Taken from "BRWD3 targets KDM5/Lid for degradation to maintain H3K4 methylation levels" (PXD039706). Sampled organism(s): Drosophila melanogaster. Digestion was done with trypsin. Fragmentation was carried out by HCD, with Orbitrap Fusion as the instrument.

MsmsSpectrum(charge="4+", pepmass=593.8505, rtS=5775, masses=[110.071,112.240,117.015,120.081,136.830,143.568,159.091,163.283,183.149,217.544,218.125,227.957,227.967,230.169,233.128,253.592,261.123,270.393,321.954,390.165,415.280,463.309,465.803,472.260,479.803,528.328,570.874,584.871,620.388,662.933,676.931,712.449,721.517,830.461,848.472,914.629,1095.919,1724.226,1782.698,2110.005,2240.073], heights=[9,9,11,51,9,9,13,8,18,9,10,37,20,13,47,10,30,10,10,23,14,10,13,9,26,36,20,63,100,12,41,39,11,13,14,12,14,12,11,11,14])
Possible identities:
1) (tmt)-K(tmt)LEEPIALAPIPYEFIA | 0.90
Modified residues: a TMT 6/10/11-plex tag on the N-terminus and a TMT 6/10/11-plex tag on K1; Monoisotopic mass: 2371.3809 Da; Precursor error: -3.4 ppm; Explained intensity: 57%; Bond coverage: 7 of 16; Protein's organism: Drosophila melanogaster; Observed mass: 2371.373 Da; Residues whose order the peaks leave open: K1-E3, P10-A17
Peaks accounted for:
| m/z | ion |
|---|---|
| 415.280 | b3++ +(tmt)-K(tmt)LE |
| 479.803 | b4++ +E |
| 528.328 | b5++ +P |
| 584.871 | b6++ +I |
| 620.388 | b7++ +A |
| 676.931 | b8++ +L |
| 712.449 | b9++ +A |
| 233.128 | internal-PY-CO |
| 261.123 | internal-PY |
| 390.165 | internal-PYE |
| 120.081 | Imm-F |
| 230.169 | cleaved tag |